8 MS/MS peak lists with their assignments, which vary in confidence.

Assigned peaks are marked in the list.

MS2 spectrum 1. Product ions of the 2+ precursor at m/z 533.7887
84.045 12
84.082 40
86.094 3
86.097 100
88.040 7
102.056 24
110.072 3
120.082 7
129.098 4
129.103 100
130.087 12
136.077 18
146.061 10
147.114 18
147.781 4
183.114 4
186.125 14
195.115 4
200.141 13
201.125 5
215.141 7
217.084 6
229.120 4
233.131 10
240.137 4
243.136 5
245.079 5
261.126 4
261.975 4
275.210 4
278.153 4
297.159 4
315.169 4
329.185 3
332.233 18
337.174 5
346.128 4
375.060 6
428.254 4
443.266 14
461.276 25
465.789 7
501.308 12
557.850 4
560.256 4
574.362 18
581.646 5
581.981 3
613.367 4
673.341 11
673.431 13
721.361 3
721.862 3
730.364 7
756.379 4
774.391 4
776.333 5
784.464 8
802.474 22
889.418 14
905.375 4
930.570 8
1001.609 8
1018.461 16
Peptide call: no peptide assigned

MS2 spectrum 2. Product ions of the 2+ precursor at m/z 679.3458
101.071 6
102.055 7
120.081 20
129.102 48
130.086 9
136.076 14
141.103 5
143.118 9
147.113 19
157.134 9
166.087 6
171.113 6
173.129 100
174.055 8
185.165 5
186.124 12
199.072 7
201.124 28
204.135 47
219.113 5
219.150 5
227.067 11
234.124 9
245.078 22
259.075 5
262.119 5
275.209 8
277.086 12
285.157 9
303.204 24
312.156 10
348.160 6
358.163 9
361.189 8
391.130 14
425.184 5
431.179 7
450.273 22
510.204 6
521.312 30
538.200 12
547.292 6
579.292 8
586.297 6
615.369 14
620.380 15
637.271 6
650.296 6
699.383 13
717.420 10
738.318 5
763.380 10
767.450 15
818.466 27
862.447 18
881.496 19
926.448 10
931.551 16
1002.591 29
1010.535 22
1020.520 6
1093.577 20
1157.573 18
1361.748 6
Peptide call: unassigned

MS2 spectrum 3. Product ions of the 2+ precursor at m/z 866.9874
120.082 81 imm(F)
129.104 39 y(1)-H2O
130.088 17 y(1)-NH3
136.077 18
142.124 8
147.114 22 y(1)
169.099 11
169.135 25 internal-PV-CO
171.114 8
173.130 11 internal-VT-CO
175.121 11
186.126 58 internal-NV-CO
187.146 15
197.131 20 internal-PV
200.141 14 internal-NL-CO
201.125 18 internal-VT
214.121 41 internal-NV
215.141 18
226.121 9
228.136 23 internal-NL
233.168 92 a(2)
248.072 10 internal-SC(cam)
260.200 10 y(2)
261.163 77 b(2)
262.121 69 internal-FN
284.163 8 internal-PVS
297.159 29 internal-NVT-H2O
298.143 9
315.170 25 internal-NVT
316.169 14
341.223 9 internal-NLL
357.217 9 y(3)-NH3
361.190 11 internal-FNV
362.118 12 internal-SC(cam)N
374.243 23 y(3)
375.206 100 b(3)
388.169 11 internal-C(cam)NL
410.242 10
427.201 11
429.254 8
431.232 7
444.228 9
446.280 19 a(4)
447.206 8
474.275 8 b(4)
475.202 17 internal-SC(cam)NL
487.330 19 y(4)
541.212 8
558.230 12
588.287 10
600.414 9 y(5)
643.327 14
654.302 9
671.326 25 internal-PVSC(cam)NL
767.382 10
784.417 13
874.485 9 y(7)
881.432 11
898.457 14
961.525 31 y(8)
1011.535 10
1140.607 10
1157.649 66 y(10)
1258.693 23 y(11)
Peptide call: LFNVTPVSC(cam)NLLNIK selected as M+1 [very strong, 99%]
Modified residues: carbamidomethylation on C9
Calculated mass: 1730.9389 Da
Cleavages seen: 11 of 14
Stretches of unproven order: L1-F2, P6-V7, C9-N10

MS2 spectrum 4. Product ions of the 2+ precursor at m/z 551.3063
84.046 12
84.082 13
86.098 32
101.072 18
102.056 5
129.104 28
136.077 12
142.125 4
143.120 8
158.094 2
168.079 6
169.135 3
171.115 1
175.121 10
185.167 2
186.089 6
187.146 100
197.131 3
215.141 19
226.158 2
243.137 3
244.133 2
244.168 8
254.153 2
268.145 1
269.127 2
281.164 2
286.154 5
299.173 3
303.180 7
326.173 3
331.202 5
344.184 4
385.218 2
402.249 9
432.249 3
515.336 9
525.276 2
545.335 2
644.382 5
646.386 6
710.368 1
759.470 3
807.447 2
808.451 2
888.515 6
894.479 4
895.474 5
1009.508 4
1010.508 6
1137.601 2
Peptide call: none found

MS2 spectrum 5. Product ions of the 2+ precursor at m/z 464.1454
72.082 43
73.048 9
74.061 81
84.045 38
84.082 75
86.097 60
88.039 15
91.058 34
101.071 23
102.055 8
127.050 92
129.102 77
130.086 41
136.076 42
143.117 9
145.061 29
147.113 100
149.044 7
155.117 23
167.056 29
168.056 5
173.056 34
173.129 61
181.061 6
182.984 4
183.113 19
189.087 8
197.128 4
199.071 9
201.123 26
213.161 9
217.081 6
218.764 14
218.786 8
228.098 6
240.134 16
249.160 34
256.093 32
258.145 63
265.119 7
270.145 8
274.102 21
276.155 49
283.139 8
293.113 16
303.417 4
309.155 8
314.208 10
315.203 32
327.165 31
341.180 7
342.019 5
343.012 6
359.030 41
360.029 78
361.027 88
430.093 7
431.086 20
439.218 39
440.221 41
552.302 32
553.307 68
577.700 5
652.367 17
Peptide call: not identified

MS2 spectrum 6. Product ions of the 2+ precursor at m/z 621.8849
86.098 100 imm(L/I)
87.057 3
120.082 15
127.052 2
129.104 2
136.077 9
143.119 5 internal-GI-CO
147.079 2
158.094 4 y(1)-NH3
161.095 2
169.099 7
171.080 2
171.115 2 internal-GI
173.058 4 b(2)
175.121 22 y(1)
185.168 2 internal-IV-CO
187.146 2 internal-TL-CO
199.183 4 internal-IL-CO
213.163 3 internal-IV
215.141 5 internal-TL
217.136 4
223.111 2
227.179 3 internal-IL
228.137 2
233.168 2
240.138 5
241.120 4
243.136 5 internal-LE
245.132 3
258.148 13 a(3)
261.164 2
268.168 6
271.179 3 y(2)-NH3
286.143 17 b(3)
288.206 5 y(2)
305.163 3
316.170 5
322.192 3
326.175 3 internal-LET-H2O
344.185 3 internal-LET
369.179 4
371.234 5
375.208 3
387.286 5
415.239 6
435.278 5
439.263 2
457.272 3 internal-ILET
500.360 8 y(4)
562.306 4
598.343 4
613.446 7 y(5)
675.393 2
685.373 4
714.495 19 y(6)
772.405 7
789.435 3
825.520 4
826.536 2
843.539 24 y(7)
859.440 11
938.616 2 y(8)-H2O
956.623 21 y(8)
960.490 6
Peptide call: N(deam)GILETLIVLR selected as M+1 [very strong, 99%]
Modified residues: deamidation on N1
Calculated mass: 1240.7391 Da
Cleavages seen: 8 of 10
Stretches of unproven order: N1-G2, I8-V9

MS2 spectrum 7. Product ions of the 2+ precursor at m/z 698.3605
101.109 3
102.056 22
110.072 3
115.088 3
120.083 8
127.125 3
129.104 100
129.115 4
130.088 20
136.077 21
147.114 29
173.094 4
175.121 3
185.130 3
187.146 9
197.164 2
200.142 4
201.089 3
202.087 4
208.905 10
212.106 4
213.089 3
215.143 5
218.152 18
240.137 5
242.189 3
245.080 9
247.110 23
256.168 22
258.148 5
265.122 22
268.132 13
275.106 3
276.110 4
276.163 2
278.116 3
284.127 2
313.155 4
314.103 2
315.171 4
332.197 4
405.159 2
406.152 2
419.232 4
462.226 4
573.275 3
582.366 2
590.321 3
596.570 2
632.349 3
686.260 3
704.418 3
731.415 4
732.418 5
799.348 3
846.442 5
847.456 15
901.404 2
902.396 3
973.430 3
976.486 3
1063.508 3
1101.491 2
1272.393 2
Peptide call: no peptide assigned

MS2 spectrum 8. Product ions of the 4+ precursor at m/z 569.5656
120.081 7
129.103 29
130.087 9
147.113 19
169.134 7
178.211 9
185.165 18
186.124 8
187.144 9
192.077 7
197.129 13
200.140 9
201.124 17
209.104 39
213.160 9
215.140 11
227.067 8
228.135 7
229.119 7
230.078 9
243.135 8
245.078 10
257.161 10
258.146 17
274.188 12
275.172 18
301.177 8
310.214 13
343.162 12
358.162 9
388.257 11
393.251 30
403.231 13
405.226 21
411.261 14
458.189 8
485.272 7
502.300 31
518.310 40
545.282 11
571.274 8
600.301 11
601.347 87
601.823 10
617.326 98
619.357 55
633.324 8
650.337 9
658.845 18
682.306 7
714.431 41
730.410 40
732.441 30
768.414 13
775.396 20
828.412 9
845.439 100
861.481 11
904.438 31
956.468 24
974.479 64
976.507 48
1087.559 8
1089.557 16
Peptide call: no reliable match

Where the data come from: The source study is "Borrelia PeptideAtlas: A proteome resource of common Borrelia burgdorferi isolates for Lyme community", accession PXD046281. Species: Borreliella burgdorferi.